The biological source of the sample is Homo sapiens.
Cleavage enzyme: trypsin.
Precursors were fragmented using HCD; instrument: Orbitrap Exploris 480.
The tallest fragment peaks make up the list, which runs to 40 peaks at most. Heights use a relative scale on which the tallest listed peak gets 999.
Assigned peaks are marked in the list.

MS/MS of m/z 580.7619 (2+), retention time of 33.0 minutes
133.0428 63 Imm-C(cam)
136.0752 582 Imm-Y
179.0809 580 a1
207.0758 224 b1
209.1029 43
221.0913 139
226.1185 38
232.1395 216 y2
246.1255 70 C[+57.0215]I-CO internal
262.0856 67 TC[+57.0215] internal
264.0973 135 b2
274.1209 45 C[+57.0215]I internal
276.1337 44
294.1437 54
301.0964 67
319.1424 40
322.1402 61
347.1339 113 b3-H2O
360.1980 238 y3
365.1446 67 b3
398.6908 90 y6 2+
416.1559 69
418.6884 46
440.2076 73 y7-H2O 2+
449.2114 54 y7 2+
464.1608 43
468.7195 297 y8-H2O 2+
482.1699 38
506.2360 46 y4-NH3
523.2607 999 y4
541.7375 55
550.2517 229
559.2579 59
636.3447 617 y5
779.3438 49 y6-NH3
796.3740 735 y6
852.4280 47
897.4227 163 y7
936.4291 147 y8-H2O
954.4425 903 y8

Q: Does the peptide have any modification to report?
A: Yes, it is modified: carbamylation on the N-terminus and carbamidomethylation on C4.

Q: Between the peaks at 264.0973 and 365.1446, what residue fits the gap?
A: Measured gap 101.0473 versus residue mass 101.0477: a match to threonine (T).

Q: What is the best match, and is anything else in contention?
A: [+43.0058]-YGTC[+57.0215]IYQGR
Confidence in the match: 0.85
Alternative assignments: another sequence or form 0.15

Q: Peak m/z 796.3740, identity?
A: What appears at m/z 796.3740 is y6, namely the last 6 residues (CIYQGR), charge 1+.

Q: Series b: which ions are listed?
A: b1, b2 and b3.

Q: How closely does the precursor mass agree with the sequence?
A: The calculated m/z equals 580.7613; accordingly, the error equals +1.0 ppm.